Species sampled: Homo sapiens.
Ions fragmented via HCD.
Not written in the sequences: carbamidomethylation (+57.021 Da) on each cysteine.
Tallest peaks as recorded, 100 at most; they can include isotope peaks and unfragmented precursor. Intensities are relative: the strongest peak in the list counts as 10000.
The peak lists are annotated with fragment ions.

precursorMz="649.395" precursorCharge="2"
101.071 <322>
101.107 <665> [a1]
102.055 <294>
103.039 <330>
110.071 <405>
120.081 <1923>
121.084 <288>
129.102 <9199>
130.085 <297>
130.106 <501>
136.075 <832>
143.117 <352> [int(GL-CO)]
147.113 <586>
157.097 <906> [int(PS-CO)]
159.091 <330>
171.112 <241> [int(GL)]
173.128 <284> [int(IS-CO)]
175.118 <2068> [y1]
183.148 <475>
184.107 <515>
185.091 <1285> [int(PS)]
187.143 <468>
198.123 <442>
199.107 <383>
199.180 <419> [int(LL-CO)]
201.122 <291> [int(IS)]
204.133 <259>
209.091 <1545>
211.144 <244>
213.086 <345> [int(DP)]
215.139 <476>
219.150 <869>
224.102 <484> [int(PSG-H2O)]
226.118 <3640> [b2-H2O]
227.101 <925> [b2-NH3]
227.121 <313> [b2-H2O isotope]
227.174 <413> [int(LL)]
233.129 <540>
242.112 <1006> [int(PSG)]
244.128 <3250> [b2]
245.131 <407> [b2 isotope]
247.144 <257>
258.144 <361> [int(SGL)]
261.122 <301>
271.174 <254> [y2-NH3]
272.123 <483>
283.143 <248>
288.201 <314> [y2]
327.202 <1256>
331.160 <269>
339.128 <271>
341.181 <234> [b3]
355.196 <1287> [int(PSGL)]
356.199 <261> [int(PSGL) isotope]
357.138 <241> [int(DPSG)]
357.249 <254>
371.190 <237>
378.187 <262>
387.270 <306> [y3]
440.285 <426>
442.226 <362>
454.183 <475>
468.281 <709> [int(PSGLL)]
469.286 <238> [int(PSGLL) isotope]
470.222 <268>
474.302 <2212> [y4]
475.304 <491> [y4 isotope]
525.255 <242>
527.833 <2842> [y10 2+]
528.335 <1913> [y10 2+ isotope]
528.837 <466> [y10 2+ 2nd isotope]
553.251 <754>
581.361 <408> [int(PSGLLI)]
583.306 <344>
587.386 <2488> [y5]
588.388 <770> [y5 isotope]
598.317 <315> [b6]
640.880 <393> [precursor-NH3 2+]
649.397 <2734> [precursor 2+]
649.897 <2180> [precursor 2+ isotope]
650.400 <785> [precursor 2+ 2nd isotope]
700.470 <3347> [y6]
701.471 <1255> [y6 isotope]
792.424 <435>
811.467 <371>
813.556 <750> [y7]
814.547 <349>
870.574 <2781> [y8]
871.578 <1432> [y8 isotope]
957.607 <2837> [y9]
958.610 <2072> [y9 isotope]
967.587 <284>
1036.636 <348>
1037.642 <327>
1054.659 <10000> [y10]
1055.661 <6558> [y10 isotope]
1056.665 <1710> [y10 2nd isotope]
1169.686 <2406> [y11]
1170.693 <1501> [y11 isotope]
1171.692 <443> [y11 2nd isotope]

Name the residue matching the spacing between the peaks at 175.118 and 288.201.
A difference of 113.083 is observed; it matches leucine or isoleucine (L/I), residue mass 113.084.

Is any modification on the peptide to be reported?
The answer is no.

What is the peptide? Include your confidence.
KDPSGLLISVIR (0.99)

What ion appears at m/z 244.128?
That peak, m/z 244.128, is b2: the first 2 residues (KD), charge 1+.

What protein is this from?
Exocyst complex component 4 (EXOC4, Q96A65), residues 18 to 29.

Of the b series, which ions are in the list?
b2, b3 and b6.

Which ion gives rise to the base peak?
It is y10 at m/z 1054.659: the last 10 residues (PSGLLISVIR), charge 1+.